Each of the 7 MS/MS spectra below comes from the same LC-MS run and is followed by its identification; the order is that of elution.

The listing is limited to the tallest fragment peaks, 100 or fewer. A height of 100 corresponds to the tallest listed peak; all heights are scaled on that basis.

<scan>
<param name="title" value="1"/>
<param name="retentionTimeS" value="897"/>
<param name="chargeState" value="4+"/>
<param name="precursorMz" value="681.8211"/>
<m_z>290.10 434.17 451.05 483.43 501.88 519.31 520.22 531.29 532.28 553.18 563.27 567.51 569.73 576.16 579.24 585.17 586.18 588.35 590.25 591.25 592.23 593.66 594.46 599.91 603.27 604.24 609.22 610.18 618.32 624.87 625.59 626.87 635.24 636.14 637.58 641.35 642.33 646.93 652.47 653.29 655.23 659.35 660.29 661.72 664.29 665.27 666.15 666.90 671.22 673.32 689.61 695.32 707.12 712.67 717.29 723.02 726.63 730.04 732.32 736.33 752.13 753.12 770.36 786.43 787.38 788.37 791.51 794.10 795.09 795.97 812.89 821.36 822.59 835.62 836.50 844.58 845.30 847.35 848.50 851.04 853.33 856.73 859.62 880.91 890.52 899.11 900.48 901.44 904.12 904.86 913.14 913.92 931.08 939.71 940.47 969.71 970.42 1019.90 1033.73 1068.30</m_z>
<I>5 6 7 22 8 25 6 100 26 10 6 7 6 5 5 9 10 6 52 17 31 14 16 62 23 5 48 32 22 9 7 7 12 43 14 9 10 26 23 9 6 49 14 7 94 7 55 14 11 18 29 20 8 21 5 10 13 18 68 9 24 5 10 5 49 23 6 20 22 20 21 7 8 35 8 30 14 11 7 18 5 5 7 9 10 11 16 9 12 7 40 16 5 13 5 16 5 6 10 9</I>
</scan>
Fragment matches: 434.17 is y4 | 519.31 is b2 or y9++ | 531.29 is y5 | 532.28 is y5 M+1 | 569.73 is y10++ | 590.25 is b3 | 591.25 is b3 M+1 | 609.22 is b13+++ | 641.35 is y6-H2O | 642.33 is y6-NH3 | 659.35 is y6 | 660.29 is y6 M+1 | 730.04 is b10++ | 732.32 is b16+++ | 752.13 is y13++ | 770.36 is y7-NH3 | 787.38 is y7 | 788.37 is y7 M+1 | 794.10 is b11++ | 844.58 is b12++ | 847.35 is b5 | 848.50 is b5 M+1 | 859.62 is y15++ | 900.48 is y8 | 901.44 is y8 M+1 | 913.14 is b13++ | 939.71 is y16++ | 969.71 is b14++ | 1033.73 is b15++ | 1068.30 is y18++
Possible peptides:
* [+229.1629]-C[+57.0215]EAPC[+57.0215]C[+57.0215]QSHVQTHLQQPSTAR [very strong]

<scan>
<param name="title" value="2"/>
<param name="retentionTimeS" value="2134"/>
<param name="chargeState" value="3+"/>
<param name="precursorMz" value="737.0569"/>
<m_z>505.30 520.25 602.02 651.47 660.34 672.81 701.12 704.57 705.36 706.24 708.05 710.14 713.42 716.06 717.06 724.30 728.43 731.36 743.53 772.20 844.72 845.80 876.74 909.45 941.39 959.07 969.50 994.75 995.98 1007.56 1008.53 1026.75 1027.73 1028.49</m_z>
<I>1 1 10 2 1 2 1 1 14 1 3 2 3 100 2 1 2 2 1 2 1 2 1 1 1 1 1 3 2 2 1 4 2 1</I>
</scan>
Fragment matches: 602.02 is b8++ | 708.05 is b10++
Possible peptides:
* [+229.1629]-VESQEREDVLAGM[+15.9949]SGK[+229.1629] [strong]

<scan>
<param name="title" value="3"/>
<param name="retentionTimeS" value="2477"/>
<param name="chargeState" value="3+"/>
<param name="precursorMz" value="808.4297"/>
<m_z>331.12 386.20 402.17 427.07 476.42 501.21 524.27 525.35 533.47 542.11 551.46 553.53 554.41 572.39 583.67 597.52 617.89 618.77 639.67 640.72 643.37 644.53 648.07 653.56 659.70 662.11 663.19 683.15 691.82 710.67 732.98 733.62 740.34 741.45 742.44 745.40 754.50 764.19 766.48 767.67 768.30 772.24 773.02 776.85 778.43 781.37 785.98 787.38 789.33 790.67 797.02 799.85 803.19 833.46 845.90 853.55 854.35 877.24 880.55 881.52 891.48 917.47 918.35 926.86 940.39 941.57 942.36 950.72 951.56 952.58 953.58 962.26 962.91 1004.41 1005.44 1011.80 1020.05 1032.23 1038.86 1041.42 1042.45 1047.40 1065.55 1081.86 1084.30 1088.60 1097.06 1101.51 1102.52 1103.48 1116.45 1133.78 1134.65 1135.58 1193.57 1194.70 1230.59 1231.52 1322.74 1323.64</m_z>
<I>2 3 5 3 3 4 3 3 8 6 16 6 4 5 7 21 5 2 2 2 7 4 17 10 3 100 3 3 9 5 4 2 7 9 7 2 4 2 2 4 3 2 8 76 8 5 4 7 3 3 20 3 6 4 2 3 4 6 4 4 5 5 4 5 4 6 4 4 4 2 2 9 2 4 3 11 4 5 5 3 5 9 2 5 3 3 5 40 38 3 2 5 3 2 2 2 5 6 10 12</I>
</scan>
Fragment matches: 331.12 is y3 | 386.20 is b1 | 501.21 is y5 | 533.47 is b8++ | 551.46 is y11++ | 572.39 is y6 | 597.52 is b9++ | 643.37 is y7 | 644.53 is y7 M+1 | 662.11 is b10++ | 781.37 is b5 | 880.55 is b6 | 951.56 is b7 | 952.58 is b7 M+1 | 962.26 is b16++ or y19-H2O++ | 1004.41 is y10 | 1005.44 is y10 M+1 | 1011.80 is b17++ | 1047.40 is b18++ | 1065.55 is b8 | 1101.51 is y11 | 1230.59 is y12 | 1322.74 is b10
Possible peptides:
* [+229.1629]-RPLQGVANQEPSNC[+57.0215]AAVAVGR [very strong]

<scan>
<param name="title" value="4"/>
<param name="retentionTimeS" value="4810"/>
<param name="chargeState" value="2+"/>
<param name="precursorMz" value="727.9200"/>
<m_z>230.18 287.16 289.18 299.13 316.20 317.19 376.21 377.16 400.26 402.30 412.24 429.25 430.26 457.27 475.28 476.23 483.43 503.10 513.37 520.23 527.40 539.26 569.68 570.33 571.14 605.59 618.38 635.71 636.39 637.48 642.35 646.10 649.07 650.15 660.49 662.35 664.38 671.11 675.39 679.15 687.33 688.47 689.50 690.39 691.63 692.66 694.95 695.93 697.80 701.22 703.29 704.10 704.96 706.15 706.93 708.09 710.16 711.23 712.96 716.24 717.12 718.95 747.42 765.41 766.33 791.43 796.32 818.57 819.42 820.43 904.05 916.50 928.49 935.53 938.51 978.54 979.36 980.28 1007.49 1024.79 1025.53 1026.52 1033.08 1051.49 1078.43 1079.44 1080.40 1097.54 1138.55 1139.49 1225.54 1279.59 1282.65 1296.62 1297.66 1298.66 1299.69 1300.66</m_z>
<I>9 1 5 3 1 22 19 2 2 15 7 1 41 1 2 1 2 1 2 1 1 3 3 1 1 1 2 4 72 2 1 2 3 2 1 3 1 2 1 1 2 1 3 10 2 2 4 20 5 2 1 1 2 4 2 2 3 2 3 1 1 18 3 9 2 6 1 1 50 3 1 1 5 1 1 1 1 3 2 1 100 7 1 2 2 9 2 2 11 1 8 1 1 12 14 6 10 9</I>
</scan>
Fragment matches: 289.18 is a1 | 317.19 is b1 | 376.21 is y1 | 377.16 is y1 M+1 | 402.30 is a2 | 412.24 is b2-H2O | 430.26 is b2 | 539.26 is y2 | 636.39 is y3 | 637.48 is y3 M+1 | 662.35 is a4 | 690.39 is b4 | 718.95 is p-H2O++ | 747.42 is y4-H2O | 765.41 is y4 | 766.33 is y4 M+1 | 791.43 is a5 | 819.42 is b5 | 820.43 is b5 M+1 | 928.49 is y5 | 1025.53 is y6 | 1026.52 is y6 M+1 | 1051.49 is a7 | 1079.44 is b7 | 1080.40 is b7 M+1 | 1138.55 is y7 | 1139.49 is y7 M+1
Possible peptides:
* [+229.1629]-SLPYEPYK[+229.1629] [very strong]

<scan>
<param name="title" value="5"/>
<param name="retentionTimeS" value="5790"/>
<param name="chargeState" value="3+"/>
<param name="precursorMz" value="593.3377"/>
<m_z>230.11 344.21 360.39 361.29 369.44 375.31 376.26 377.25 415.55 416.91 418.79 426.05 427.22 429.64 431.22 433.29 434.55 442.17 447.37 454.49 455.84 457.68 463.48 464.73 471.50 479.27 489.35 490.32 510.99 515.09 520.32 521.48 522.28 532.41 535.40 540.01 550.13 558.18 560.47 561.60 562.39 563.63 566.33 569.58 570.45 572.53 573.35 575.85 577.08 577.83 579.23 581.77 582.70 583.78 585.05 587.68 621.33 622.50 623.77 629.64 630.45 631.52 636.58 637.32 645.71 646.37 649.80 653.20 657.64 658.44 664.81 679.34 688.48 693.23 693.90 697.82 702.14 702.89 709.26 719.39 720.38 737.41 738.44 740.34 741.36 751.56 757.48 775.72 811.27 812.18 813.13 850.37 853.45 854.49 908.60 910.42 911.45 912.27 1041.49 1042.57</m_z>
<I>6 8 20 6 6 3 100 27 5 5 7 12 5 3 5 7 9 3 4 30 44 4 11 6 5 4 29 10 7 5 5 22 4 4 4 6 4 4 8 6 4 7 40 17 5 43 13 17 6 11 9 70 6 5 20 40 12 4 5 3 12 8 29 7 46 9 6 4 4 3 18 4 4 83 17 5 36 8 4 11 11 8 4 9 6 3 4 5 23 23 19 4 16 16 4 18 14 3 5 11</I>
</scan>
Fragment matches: 344.21 is b1 | 376.26 is y1 | 377.25 is y1 M+1 | 455.84 is b7++ | 463.48 is y6++ | 489.35 is y2 | 490.32 is y2 M+1 | 521.48 is b8++ | 587.68 is p-H2O+++ | 621.33 is b4-H2O or y9++ | 636.58 is b10-H2O++ | 645.71 is b10++ | 702.14 is b11++ | 719.39 is y4-H2O | 720.38 is y4-NH3 | 737.41 is y4 | 738.44 is y4 M+1 | 740.34 is b5 | 853.45 is b6 | 910.42 is b7 | 1041.49 is b8
Possible peptides:
* [+229.1629]-NPPTTIGMM[+15.9949]TLK[+229.1629] [very strong]

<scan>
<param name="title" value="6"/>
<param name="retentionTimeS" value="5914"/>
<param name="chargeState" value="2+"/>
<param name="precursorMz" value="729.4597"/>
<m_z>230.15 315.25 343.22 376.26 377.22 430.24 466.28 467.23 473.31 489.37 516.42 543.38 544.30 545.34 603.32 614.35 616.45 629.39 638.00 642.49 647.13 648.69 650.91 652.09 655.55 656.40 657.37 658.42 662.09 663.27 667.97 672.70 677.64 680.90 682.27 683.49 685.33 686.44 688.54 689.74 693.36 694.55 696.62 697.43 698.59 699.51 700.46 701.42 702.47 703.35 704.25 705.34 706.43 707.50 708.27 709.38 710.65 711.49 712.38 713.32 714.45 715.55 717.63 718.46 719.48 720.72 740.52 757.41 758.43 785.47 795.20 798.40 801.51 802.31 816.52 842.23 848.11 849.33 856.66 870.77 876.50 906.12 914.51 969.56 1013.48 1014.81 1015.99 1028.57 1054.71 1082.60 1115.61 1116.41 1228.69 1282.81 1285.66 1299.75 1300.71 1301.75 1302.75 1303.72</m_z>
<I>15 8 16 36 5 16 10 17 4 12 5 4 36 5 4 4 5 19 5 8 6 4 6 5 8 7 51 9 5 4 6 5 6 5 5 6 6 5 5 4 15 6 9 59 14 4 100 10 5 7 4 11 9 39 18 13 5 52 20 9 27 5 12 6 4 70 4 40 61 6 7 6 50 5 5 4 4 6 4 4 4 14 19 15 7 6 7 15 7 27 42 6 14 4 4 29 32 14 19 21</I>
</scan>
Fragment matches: 315.25 is a1 | 343.22 is b1 | 376.26 is y1 | 377.22 is y1 M+1 | 430.24 is b2 | 489.37 is y2 | 544.30 is b3 | 545.34 is b3 M+1 | 603.32 is y3 | 629.39 is a4 | 657.37 is b4 | 658.42 is b4 M+1 | 683.49 is y4-NH3 | 700.46 is y4 | 701.42 is y4 M+1 | 720.72 is p-H2O++ | 740.52 is b5-H2O | 758.43 is b5 | 801.51 is y5 | 914.51 is y6 | 969.56 is b7 | 1028.57 is y7 | 1082.60 is b8 | 1115.61 is y8 | 1116.41 is y8 M+1
Possible peptides:
* [+229.1629]-LSNITPNIK[+229.1629] [very strong]

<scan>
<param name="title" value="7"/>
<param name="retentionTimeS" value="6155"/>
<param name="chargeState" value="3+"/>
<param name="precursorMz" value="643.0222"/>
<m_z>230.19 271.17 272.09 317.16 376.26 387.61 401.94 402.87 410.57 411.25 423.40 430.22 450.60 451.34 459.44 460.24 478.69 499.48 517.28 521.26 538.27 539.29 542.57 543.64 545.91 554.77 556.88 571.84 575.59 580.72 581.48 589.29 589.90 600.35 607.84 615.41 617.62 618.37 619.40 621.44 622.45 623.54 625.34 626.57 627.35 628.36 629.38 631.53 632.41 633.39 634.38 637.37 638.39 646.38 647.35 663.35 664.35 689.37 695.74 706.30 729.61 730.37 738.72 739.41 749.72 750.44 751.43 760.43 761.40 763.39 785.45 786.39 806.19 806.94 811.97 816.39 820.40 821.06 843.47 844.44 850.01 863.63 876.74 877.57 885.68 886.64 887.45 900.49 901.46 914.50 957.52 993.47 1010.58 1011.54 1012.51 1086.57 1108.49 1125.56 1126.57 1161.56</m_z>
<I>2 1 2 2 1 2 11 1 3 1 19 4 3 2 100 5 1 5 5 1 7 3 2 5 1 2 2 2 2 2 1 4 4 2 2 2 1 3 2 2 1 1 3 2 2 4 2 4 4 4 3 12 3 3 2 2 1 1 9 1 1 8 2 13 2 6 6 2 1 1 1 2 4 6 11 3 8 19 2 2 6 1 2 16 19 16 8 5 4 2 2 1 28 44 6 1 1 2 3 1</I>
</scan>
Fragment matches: 317.16 is b1 | 401.94 is b5++ | 430.22 is b2 | 451.34 is y3 | 459.44 is b6++ | 517.28 is b3 | 538.27 is y4 | 539.29 is y4 M+1 | 589.29 is b8++ | 628.36 is b4-H2O | 637.37 is y5 | 638.39 is y5 M+1 | 646.38 is b4 | 695.74 is b10++ | 730.37 is b11-NH3++ or b11-H2O++ | 750.44 is y6 | 806.19 is y13++ | 820.40 is b12++ | 900.49 is b6-NH3 | 1010.58 is y8
Possible peptides:
* [+229.1629]-SISERDPYLVSYLR [very strong]

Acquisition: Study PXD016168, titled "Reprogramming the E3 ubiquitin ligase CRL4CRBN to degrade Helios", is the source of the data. Taxonomy: Homo sapiens. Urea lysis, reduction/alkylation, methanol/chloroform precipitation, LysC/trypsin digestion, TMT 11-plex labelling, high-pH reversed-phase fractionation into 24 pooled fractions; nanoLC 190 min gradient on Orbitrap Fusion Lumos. Conditions of this sample: run type: fraction series; strain: Jurkat; material: cells; health: T-cell acute lymphoblastic leukemia cell line; time: 4 hours; tmt channels: vehicle (DMSO) x3, ALV1 1 µM, ALV2 1 µM; fraction: 5. Proteins were digested with trypsin. The mass spectrometer used was Orbitrap Fusion Lumos, with CID as the fragmentation method. Expect fragment mass errors of up to 0.5 m/z.